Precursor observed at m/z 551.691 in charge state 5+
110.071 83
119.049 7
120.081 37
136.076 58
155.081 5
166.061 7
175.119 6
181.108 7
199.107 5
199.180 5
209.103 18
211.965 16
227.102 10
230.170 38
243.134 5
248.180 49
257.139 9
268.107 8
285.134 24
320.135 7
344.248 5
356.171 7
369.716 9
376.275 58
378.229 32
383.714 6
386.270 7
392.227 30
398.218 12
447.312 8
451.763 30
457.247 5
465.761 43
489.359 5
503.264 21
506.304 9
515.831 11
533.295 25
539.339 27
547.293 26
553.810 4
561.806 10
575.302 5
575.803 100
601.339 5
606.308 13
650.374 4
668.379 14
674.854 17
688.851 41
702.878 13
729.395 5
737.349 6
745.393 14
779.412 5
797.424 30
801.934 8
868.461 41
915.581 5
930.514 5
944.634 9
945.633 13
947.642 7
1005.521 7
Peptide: [+229.1629]-RHPYFYGPELLFHAEEYK[+229.1629] (near certain)
Mods: a TMT 6/10/11-plex tag on the N-terminus and a TMT 6/10/11-plex tag on K18; Theoretical neutral mass: 2753.4372 Da; Share of listed intensity explained: 71%; Bonds covered: 14 of 17; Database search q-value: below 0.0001; Protein's organism: Equus caballus; Precursor neutral mass: 2753.419 Da
Fragment assignments:
110.071 83 H immonium
119.049 7 none
120.081 37 F immonium
136.076 58 Y immonium
155.081 5 internal GP
166.061 7 none
175.119 6 none
181.108 7 internal HA-28
199.107 5 internal PE-28
199.180 5 none
209.103 18 internal HA
211.965 16 none
227.102 10 internal PE
230.170 38 whole tag
243.134 5 internal EL
248.180 49 none
257.139 9 internal FH-28
268.107 8 none
285.134 24 internal FH
320.135 7 none
344.248 5 none
356.171 7 internal FHA
369.716 9 none
376.275 58 y1
378.229 32 none
383.714 6 b4-17(2+)
386.270 7 b1
392.227 30 b4(2+)
398.218 12 internal LFH
447.312 8 none
451.763 30 none
457.247 5 b5-17(2+)
465.761 43 b5(2+)
489.359 5 none
503.264 21 y6(2+)
506.304 9 b2-17
515.831 11 none
533.295 25 none
539.339 27 y2
547.293 26 b6(2+)
553.810 4 none
561.806 10 none
575.302 5 none
575.803 100 b7(2+)
601.339 5 none
606.308 13 none
650.374 4 y3-18
668.379 14 y3
674.854 17 none
688.851 41 b9(2+)
702.878 13 none
729.395 5 none
737.349 6 none
745.393 14 b10(2+)
779.412 5 y4-18
797.424 30 y4
801.934 8 b11(2+)
868.461 41 y5
915.581 5 none
930.514 5 b5
944.634 9 none
945.633 13 none
947.642 7 none
1005.521 7 y6

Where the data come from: The sample material stems from Equus caballus. The study asks which muscle proteins and pathways underlie susceptibility to recurrent exertional rhabdomyolysis in Thoroughbred racehorses. Gluteus medius biopsies from race-trained mares taken after exercise were compared between healthy controls and RER-susceptible horses (between episodes) by TMT-labelled quantitative proteomics; dantrolene-treated susceptible horses were studied by RNA-seq. The single deposited run is a merged TMT11 multiplex containing all samples. Conditions of this sample: strain: Thoroughbred; material: gluteus medius muscle; mixed groups: 5 RER-susceptible and 5 control horses in one TMT11 multiplex. The proteins had been digested by trypsin. Note that the instrument was Q Exactive HF.